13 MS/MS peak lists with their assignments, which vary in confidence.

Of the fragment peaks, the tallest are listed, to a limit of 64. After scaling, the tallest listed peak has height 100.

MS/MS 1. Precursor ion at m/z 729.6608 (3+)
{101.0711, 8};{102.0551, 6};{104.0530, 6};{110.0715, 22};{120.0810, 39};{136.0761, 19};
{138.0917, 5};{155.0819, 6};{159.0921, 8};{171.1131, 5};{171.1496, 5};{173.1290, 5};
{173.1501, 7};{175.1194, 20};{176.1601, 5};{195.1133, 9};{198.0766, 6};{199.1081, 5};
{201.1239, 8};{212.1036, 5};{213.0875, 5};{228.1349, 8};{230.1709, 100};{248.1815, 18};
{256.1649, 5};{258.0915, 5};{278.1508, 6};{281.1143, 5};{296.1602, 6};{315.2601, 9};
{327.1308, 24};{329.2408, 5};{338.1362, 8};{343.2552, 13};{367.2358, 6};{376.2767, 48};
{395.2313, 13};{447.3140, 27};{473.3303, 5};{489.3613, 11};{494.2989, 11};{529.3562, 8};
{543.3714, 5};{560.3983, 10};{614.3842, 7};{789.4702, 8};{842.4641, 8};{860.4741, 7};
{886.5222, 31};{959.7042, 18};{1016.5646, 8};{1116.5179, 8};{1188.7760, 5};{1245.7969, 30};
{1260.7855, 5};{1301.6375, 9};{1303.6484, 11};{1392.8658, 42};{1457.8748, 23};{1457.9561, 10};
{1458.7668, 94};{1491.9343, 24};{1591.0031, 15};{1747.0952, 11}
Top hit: no peptide assigned

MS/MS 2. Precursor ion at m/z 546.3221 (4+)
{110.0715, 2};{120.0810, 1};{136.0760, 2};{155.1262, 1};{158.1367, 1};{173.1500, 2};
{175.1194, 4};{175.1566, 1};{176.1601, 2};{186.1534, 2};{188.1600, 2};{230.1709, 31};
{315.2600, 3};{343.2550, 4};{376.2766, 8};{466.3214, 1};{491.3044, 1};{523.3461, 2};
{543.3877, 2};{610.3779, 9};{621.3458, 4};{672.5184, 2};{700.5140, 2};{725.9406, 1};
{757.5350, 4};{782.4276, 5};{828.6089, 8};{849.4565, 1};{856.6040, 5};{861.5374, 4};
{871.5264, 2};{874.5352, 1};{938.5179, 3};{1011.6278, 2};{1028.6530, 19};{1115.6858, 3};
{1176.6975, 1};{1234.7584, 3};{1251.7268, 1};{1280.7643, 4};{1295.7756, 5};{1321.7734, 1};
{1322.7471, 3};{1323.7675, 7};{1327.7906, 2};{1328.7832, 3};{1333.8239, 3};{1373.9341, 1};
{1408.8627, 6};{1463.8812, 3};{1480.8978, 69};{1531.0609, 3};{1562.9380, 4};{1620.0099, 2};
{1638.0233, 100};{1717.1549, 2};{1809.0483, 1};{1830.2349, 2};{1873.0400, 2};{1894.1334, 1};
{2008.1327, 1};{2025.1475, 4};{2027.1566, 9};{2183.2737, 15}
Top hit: [+229.1629]-LYDLDK[+229.1629]DEK[+229.1629]ISR
Match probability: 0.70
Ions assigned:
| m/z | ion |
|---|---|
| 136.0760 | Y immonium |
| 175.1194 | y1 |
| 230.1709 | cleaved tag |
| 315.2600 | a1 |
| 343.2550 | b1 |
| 621.3458 | b3 |
| 849.4565 | b5 |
| 861.5374 | y5 |
| 1333.8239 | y7 |

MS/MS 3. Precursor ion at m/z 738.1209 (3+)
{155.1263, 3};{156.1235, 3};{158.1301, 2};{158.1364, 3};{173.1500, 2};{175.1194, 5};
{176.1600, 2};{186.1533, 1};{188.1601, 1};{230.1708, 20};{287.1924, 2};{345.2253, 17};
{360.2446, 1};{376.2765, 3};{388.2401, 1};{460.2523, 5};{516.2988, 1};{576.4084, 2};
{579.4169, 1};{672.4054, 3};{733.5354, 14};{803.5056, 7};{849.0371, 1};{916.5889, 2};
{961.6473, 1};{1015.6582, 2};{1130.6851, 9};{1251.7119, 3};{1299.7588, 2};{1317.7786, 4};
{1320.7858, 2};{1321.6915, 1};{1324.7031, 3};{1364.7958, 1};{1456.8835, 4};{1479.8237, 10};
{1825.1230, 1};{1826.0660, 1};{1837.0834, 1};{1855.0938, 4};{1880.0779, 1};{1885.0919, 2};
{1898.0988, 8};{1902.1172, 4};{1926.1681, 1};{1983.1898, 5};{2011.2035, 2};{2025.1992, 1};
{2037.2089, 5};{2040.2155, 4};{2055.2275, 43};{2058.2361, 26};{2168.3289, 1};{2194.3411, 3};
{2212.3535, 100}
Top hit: unknown

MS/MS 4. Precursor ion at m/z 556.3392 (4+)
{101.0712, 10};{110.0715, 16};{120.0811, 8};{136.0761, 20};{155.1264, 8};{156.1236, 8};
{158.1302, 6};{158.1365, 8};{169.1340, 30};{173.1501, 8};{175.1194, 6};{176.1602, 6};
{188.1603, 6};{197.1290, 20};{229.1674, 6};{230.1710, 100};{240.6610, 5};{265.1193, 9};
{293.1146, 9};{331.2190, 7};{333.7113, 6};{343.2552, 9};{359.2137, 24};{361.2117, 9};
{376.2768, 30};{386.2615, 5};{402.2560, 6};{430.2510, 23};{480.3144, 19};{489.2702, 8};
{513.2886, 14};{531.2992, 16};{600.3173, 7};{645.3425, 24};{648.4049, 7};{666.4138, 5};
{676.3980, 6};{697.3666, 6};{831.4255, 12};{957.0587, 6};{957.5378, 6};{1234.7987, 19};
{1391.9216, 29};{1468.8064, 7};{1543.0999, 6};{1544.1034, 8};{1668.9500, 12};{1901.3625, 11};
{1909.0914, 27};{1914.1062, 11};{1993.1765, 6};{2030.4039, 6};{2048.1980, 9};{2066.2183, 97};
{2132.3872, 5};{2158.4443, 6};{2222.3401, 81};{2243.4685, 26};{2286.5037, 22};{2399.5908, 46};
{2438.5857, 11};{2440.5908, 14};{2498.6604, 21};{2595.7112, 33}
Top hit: [+229.1629]-MQINDAK[+229.1629]K[+229.1629]TEK[+229.1629]
Match probability: 0.60
Ions assigned:
| m/z | ion |
|---|---|
| 101.0712 | Q immonium |
| 230.1710 | cleaved tag |
| 361.2117 | b1 |
| 376.2768 | y1 |
| 489.2702 | b2 |
| 831.4255 | b5 |
| 1391.9216 | y6 |
| 2222.3401 | precursor |

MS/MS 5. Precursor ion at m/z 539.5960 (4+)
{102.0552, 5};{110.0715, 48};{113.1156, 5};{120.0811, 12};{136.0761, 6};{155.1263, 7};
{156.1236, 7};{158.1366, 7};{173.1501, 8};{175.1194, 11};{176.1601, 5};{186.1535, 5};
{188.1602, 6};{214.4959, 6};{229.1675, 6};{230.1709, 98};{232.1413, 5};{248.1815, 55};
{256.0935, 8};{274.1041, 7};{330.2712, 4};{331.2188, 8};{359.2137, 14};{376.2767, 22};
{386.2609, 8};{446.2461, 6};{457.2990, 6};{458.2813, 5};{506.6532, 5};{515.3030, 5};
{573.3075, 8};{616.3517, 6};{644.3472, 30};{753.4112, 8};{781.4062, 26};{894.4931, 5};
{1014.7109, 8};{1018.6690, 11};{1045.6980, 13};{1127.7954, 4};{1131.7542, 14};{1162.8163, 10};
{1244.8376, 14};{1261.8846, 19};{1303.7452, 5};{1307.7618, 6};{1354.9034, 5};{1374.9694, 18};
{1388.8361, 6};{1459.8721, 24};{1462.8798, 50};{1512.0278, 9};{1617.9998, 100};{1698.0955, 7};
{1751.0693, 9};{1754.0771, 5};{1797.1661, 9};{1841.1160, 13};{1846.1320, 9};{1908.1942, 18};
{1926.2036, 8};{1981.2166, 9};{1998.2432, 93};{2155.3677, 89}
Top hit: unknown

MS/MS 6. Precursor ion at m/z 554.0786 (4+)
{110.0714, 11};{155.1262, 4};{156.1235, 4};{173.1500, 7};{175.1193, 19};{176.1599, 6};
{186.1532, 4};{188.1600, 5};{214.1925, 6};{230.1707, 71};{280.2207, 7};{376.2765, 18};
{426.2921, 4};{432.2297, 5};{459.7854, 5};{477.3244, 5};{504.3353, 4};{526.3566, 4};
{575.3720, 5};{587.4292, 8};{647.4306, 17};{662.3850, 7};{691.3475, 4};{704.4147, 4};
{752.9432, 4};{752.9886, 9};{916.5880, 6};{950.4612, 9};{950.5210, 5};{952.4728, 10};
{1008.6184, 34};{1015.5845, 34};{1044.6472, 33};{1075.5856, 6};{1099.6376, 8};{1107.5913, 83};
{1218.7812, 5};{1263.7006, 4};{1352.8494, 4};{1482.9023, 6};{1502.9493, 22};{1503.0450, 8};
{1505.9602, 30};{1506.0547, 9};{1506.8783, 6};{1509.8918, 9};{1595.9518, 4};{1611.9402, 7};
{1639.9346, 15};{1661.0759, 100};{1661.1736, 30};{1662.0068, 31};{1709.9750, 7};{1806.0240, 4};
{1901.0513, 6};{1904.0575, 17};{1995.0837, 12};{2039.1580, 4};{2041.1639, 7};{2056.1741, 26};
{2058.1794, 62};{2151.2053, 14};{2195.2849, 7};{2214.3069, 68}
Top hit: [+229.1629]-SDK[+229.1629]K[+229.1629]AYEEAQK[+229.1629]
Match probability: 0.80
Ions assigned:
| m/z | ion |
|---|---|
| 230.1707 | cleaved tag |
| 376.2765 | y1 |
| 432.2297 | b2 |
| 504.3353 | y2 |
| 575.3720 | y3 |
| 704.4147 | y4 |
| 1509.8918 | b7 |
| 1709.9750 | b9 |

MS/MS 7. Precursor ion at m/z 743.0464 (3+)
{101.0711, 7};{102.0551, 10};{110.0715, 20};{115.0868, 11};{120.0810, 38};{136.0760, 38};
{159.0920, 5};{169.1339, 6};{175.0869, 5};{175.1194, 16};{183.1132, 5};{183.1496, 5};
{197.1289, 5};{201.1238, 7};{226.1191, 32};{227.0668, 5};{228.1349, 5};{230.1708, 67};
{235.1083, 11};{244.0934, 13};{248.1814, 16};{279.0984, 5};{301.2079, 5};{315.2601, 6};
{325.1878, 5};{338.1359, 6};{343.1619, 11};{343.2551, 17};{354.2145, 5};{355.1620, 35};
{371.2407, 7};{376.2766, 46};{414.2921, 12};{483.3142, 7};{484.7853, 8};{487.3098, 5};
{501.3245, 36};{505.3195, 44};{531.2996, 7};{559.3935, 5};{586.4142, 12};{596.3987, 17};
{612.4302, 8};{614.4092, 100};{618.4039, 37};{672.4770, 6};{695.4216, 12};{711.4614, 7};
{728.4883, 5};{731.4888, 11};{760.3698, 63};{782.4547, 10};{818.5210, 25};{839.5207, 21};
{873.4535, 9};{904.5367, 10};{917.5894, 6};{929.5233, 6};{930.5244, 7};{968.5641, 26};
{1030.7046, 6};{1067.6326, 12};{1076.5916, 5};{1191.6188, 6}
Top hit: no reliable match

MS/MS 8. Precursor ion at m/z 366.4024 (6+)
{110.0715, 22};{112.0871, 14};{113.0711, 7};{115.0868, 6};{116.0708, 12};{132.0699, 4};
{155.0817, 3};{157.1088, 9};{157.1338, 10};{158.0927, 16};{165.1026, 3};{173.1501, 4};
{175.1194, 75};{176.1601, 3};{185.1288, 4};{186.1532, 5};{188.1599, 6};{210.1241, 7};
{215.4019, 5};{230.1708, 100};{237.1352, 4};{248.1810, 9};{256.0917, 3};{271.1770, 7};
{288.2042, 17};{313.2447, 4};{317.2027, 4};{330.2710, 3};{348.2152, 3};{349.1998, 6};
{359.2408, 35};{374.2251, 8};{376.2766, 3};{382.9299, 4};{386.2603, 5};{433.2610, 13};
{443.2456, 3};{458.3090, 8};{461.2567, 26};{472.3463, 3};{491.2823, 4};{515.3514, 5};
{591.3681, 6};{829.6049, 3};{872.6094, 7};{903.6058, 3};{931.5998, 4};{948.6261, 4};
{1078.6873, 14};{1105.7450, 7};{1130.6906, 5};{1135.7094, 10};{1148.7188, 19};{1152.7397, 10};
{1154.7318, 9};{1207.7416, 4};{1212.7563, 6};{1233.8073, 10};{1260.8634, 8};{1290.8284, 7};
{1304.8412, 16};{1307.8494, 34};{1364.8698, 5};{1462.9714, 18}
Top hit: unknown

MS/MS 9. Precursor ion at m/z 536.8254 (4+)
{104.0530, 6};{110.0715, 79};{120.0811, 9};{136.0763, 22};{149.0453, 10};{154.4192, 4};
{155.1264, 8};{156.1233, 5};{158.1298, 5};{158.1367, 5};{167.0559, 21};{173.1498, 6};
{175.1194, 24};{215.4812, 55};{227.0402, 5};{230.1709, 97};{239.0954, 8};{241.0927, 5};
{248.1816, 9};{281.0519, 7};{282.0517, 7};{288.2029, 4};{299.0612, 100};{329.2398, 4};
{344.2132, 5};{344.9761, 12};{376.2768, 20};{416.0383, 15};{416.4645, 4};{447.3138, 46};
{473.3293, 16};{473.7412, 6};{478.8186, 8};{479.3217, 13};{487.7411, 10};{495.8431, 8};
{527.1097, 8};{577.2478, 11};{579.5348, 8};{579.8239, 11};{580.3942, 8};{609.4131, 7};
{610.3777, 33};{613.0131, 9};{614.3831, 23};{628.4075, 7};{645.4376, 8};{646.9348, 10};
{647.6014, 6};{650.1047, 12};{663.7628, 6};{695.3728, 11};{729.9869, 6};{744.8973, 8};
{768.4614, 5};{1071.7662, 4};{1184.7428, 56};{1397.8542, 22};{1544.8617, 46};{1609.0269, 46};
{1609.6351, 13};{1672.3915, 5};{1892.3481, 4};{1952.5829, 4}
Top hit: [+229.1629]-AGQK[+229.1629]LIDVNHYAK[+229.1629]
Match probability: 0.90
Ions assigned:
| m/z | ion |
|---|---|
| 110.0715 | H immonium |
| 136.0763 | Y immonium |
| 230.1709 | cleaved tag |
| 376.2768 | y1 |
| 447.3138 | y2 |
| 478.8186 | b5²⁺ |
| 610.3777 | y3 |
| 1184.7428 | b7 |
| 1397.8542 | b9 |

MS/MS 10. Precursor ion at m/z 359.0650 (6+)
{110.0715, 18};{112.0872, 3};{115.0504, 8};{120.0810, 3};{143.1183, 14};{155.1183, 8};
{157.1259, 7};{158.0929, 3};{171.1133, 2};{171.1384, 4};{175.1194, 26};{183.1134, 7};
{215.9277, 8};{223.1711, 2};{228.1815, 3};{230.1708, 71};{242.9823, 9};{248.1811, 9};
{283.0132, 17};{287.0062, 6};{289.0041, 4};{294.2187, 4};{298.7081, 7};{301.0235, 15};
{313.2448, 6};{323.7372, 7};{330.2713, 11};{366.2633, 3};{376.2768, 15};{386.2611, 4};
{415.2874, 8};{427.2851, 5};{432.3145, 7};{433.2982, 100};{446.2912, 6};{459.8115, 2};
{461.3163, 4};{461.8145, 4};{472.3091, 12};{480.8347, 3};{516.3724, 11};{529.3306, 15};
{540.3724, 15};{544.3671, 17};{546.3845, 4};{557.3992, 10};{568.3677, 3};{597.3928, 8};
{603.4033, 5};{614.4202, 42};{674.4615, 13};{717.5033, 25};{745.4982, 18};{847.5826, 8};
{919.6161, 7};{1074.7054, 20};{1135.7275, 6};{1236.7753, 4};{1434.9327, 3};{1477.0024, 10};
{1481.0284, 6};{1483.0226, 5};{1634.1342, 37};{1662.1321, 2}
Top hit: no confident match

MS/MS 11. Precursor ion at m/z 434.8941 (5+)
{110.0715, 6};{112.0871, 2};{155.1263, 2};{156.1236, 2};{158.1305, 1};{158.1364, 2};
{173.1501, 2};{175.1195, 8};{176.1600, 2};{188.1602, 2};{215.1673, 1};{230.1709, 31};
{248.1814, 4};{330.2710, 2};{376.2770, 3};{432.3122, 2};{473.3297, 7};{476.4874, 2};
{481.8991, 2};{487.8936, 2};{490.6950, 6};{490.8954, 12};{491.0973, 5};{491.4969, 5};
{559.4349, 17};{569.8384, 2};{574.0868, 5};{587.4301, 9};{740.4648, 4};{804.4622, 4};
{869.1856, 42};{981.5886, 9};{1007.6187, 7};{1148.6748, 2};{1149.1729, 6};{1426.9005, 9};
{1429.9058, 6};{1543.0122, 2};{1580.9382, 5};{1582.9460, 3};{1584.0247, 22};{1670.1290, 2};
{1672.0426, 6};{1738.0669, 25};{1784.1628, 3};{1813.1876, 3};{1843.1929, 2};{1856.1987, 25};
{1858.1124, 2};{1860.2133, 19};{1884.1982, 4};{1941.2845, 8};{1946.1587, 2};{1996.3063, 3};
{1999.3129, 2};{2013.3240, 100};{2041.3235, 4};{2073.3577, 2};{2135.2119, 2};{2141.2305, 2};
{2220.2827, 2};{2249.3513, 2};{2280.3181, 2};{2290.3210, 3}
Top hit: [+229.1629]-K[+229.1629]PGNK[+229.1629]K[+229.1629]QPK[+229.1629]
Match probability: 0.40
Ions assigned:
| m/z | ion |
|---|---|
| 230.1709 | cleaved tag |
| 376.2770 | y1 |
| 473.3297 | y2 |
| 559.4349 | a1 |
| 587.4301 | b1 |
| 1584.0247 | y8 |

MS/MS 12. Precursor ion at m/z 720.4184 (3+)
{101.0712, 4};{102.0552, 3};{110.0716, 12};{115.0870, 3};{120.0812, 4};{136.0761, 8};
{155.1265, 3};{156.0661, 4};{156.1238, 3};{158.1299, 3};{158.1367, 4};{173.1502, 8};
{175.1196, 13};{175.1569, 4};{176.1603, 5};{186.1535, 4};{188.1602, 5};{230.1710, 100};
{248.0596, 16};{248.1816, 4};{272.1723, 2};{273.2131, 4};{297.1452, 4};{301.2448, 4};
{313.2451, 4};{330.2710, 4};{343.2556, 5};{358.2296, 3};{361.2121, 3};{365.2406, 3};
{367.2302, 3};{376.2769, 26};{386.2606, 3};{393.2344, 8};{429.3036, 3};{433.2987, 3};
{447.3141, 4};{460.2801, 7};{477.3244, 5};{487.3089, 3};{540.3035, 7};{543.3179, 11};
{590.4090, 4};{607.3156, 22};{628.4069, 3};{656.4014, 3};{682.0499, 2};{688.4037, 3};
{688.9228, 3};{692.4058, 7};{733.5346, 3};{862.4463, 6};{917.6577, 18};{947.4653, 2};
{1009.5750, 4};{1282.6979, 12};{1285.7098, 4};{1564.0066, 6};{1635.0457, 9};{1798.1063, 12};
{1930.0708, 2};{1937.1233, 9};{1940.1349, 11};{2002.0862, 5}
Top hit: no confident match

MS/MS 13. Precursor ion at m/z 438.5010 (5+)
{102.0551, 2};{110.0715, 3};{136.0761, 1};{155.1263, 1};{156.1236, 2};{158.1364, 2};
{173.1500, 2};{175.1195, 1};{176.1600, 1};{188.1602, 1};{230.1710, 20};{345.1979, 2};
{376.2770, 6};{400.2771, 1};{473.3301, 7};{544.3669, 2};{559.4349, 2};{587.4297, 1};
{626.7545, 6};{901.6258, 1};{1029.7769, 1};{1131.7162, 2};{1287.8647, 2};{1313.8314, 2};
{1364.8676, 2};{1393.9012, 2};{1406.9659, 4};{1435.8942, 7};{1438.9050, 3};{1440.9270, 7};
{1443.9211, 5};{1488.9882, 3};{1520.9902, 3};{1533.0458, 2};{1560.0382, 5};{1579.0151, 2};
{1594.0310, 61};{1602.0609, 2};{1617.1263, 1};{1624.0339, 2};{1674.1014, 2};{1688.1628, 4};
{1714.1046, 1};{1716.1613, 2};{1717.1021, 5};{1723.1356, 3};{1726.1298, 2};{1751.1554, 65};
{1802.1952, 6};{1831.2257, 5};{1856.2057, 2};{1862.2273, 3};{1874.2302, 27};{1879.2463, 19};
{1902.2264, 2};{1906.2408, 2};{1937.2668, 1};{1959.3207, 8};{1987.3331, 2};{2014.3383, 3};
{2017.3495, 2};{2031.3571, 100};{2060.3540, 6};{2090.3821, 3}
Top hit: unassigned

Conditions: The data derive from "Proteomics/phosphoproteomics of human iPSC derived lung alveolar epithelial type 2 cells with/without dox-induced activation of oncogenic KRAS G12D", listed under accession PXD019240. In terms of species, the sample is from Homo sapiens. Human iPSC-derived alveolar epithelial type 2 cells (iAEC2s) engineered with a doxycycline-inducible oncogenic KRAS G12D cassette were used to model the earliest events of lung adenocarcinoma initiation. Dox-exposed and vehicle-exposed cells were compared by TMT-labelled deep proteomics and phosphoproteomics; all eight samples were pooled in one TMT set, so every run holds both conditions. Protease: trypsin. Instrument | Q Exactive HF-X. Processing: isotope clusters collapsed and converted to charge 1; other peaks left as measured.